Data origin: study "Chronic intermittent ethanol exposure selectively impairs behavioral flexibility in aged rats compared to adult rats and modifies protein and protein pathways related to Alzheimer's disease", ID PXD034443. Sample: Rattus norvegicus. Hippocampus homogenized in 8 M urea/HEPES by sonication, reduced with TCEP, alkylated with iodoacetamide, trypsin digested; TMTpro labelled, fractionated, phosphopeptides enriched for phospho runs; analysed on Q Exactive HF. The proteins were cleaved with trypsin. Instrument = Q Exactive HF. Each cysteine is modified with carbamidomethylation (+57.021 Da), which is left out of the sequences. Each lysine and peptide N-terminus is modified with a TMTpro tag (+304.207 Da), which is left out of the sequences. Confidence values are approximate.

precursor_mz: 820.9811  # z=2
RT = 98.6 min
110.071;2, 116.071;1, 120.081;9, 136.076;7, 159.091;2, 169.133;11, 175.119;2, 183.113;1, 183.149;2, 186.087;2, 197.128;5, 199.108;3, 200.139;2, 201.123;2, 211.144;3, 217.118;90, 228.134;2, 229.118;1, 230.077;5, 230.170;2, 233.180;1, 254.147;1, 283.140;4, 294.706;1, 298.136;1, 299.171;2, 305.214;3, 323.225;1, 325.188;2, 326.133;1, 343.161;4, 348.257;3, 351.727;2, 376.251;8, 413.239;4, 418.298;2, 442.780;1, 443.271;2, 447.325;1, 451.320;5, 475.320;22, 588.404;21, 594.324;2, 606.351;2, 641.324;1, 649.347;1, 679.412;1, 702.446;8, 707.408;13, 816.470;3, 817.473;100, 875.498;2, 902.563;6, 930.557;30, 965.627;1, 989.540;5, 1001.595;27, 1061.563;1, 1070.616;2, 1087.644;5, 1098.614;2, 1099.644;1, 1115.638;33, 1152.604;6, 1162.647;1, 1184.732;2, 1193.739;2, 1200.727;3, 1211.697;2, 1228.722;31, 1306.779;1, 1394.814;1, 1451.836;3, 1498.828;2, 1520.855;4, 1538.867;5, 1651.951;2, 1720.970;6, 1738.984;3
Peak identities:
217.118  y2
413.239  y4
376.251  b1
475.320  b2
588.404  b3
702.446  b4
817.473  b5
930.557  b6
1001.595  b7
1115.638  b8
1228.722  b9
199.108  y2-H2O
1098.614  b8-NH3
1211.697  b9-NH3
348.257  a1
447.325  a2
902.563  a6
1087.644  a8
1200.727  a9
169.133  internal-PV-CO
183.149  internal-LP-CO
186.087  internal-AN
197.128  internal-PV
200.139  internal-IN-CO
201.123  internal-DI-CO
211.144  internal-LP
228.134  internal-IN
229.118  internal-DI
230.077  internal-ND
299.171  internal-IAN
325.188  internal-NLP
343.161  internal-IND
305.214  tag ion
Best match: AVINDIANLPVPT (firm)
Modified residues: only the fixed ones
Theoretical neutral mass: 1639.9470 Da
Share of listed intensity explained: 78%
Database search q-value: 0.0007
From protein: Methylglutaconyl-CoA hydratase, mitochondrial (Auh, F1LU71)
Location: 139-151
Termini: one end was not made by the enzyme
Residues the ladder does not order: P10-V11, P12-T13